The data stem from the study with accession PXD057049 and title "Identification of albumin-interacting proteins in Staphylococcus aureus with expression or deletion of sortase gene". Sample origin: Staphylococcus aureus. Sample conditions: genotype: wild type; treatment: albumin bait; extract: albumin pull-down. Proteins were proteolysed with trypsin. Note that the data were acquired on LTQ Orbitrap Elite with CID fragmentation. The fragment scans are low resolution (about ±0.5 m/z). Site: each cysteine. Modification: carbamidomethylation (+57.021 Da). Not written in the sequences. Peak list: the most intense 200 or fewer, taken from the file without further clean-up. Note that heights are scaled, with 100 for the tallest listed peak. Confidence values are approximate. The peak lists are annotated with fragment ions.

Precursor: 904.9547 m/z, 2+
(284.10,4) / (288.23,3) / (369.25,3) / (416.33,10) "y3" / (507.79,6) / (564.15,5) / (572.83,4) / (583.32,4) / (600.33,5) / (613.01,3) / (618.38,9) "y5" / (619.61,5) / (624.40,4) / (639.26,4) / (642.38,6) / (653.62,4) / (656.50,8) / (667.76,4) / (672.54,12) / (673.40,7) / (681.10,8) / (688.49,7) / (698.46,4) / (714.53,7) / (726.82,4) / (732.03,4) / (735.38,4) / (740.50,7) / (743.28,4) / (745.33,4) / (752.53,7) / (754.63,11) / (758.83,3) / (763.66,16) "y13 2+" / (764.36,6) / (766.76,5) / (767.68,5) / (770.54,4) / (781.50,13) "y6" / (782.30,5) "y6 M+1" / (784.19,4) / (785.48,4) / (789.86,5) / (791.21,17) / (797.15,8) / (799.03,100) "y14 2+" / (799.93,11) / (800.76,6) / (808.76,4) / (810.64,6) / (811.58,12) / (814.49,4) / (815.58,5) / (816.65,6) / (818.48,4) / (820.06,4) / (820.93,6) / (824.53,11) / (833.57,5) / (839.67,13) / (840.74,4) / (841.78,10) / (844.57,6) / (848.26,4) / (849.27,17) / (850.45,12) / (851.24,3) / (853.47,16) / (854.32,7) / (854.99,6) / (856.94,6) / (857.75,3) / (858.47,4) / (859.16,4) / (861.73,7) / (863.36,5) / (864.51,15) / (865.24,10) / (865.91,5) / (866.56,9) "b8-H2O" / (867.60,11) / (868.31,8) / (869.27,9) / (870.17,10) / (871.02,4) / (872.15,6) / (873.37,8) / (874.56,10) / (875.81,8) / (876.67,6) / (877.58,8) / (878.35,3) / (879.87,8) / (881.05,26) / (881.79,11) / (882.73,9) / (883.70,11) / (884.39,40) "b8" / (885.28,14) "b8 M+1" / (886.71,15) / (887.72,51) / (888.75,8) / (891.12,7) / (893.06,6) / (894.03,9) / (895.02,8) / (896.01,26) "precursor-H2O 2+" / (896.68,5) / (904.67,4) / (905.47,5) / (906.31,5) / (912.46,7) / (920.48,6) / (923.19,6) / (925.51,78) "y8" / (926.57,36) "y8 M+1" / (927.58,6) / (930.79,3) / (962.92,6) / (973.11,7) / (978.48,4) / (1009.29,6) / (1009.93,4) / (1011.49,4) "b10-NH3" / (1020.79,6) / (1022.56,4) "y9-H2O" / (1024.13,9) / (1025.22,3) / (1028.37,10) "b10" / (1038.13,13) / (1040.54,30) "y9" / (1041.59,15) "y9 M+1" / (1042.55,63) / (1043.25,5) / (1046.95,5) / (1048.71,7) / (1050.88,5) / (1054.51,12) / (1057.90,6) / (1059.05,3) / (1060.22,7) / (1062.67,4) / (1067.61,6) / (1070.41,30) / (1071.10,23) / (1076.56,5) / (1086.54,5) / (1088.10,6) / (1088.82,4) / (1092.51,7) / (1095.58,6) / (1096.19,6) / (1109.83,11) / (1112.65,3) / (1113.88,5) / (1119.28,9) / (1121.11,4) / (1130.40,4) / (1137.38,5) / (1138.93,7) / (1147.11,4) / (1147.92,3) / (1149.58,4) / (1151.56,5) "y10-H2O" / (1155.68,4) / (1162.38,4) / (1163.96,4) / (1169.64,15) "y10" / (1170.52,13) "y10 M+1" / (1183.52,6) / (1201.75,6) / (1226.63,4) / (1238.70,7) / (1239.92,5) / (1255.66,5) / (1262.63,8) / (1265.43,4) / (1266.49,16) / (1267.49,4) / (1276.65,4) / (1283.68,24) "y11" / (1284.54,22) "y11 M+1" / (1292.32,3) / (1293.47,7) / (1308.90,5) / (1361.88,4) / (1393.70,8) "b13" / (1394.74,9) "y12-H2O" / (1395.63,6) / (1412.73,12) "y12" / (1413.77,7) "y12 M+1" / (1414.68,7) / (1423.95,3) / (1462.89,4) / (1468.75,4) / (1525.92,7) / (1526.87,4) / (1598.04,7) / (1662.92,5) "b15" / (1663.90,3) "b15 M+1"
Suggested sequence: LVAIENEDGSYSDRIK
Chance of being right: 0.99
Calculated mass: 1807.8952 Da | Precursor mass error: -0.2 ppm | Cleavages seen: 11 of 15 | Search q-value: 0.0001 | Measured neutral mass: 1807.895 Da | Stretches of unproven order: L1-V2, G9-S10, S12-D13, R14-I15